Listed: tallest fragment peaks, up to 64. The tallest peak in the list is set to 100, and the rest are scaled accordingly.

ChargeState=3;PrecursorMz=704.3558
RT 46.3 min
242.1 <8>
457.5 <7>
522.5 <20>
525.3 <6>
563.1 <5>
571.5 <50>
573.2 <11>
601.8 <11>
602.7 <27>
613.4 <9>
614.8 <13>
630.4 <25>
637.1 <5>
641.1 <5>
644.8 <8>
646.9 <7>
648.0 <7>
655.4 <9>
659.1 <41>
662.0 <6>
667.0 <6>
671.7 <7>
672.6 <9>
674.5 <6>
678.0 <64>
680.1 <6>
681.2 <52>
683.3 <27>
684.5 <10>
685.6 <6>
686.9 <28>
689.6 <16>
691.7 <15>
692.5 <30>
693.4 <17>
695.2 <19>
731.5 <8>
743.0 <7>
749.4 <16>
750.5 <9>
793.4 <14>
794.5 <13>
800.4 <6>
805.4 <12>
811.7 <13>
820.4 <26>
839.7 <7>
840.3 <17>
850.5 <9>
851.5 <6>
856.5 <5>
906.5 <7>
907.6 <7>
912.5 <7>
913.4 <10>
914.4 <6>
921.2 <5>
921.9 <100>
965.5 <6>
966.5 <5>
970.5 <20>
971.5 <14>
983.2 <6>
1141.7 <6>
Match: [Carbamidomethyl]-IVYGHLDDPANQEIERGK
ID confidence: 65%
Precursor neutral mass: 2110.046 Da
Assignments:
* 242.1 = a2
* 525.3 = b9-H2O++
* 571.5 = y10++
* 614.8 = y16+++
* 731.5 = y6
* 743.0 = y13++
* 811.7 = y14++
* 840.3 = y15++
* 912.5 = y16-H2O++
* 921.9 = y16++
* 970.5 = b8
* 971.5 = b8 isotope
* 983.2 = b17++
* 1141.7 = y10

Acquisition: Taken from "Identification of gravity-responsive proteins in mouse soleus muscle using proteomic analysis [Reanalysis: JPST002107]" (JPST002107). organism=Mus musculus. The sample: strain: C57BL/6J; material: soleus muscle; treatment: hypergravity. Enzymatic digestion was performed using trypsin. Measured on LTQ Orbitrap Elite. Fragments were measured at unit resolution, so match them within 0.5 m/z.